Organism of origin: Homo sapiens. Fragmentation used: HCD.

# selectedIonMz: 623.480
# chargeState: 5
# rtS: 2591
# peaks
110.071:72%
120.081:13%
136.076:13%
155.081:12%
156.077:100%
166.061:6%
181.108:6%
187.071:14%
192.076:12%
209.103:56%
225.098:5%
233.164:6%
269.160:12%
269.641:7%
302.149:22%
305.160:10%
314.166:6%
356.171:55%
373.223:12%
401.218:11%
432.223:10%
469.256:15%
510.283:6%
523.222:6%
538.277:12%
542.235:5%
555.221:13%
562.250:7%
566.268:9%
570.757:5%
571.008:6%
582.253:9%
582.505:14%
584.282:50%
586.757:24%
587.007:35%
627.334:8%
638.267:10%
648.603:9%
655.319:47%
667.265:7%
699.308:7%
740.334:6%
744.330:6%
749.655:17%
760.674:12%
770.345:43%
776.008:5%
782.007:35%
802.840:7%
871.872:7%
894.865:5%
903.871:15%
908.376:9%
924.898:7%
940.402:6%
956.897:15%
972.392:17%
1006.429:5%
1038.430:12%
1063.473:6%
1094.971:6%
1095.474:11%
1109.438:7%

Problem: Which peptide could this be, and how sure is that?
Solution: {"AHFLDADPGFVHSDGTISHHDM(ox)YDYLH": "90%"}

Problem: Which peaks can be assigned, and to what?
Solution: y(1) 156.08 | y(2) 269.16 | y(3) 432.22 | y(8) 1109.44 | y(8)(2+) 555.22 | y(10)(2+) 667.27 | y(13)(2+) 802.84 | y(15)(2+) 903.87 | y(16)(3+) 648.60 | y(18)(2+) 1095.47 | y(19)(3+) 749.66 | y(20)(3+) 782.01 | b(2) 209.10 | b(3) 356.17 | b(4) 469.26 | b(5) 584.28 | b(6) 655.32 | b(7) 770.35 | y(7)-CH4SO 908.38 | y(8)-CH4SO(2+) 523.22 | y(15)-CH4SO(2+) 871.87 | y(15)-H2O(2+) 894.87 | y(18)-CH4SO(2+) 1063.47 | b(5)-H2O 566.27 | a(2) 181.11 | internal PG 155.08 | internal DA 187.07 | internal HS 225.10 | internal PGF 302.15 | internal PGFV 401.22 | internal PGFVH 538.28 | immonium H 110.07 | immonium F 120.08 | immonium Y 136.08